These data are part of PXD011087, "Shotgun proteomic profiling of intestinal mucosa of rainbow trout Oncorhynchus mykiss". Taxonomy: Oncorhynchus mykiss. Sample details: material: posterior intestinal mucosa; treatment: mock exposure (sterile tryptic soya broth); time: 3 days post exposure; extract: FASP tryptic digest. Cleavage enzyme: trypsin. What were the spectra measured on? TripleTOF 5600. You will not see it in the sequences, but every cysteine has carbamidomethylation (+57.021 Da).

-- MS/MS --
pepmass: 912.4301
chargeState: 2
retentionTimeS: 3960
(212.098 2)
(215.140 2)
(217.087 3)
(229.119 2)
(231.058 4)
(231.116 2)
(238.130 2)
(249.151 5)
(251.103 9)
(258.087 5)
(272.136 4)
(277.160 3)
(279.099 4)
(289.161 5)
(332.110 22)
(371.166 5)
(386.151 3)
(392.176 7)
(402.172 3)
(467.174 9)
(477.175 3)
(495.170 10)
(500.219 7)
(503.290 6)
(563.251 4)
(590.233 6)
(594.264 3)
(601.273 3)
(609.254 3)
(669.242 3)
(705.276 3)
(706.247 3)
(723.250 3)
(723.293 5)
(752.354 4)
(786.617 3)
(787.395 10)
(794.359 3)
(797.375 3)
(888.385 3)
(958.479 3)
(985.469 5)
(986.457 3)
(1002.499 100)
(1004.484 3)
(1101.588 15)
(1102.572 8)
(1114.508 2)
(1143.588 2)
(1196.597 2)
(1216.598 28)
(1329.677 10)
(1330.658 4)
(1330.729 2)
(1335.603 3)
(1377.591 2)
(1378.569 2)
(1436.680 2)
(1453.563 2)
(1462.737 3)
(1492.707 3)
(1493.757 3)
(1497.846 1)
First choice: TDDYLDVPCLETINR (confidence 0.99)
Calculated mass: 1822.8407 Da
Share of listed intensity explained: 63%
Backbone bonds with an ion: 7 of 14
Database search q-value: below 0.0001
Order taken from the database: T1-D3, P8-E11, T12-I13, N14-R15
Assignments:
- internal-TI, 215.140
- internal-LD, 229.119
- internal-DY-CO, 251.103
- y2-NH3, 272.136
- internal-DY, 279.099
- y2, 289.161
- b3, 332.110
- a4, 467.174
- b4, 495.170
- internal-PCLE, 500.219
- y4, 503.290
- b6-H2O, 705.276
- b6, 723.293
- y8-NH3, 985.469
- y8, 1002.499
- y9, 1101.588
- y10, 1216.598
- y11, 1329.677